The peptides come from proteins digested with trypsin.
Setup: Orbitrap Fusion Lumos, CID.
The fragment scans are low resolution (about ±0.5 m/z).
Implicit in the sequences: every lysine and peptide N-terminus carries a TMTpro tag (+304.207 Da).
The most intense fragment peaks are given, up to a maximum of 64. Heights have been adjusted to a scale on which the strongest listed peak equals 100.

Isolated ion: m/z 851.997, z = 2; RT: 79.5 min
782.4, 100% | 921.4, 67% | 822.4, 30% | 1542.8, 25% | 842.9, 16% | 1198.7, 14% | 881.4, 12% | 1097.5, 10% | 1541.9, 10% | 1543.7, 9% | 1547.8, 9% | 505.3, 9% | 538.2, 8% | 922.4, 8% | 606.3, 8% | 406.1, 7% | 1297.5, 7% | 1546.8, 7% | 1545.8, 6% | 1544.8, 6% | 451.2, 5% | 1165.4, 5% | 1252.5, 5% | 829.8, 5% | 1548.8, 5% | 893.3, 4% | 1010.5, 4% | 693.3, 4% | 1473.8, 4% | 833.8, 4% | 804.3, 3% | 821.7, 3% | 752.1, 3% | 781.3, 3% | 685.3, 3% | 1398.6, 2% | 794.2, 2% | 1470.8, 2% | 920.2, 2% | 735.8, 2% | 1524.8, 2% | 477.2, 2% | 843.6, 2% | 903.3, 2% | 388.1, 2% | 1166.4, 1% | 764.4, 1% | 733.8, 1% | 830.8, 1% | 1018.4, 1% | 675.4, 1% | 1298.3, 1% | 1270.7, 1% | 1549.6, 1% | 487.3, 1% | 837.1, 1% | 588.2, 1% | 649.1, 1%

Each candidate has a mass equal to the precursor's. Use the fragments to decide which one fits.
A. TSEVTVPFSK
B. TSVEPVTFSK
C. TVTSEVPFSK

C, peptide TVTSEVPFSK.

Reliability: 99%
Interpreted peaks: 451.2 [y1 +K], 538.2 [y2 +S], 685.3 [y3 +F], 782.4 [y4 +P], 881.4 [y5 +V], 1010.5 [y6 +E], 1097.5 [y7 +S], 1198.7 [y8 +T], 1297.5 [y9 +V], 406.1 [b1 +T], 505.3 [b2 +V], 606.3 [b3 +T], 693.3 [b4 +S], 822.4 [b5 +E], 921.4 [b6 +V], 1165.4 [b8 +PF], 1252.5 [b9 +S], 588.2 [b3-H2O], 804.3 [b5-H2O], 842.9 [precursor-H2O++], 922.4 [b6 isotope], 1166.4 [b8 isotope]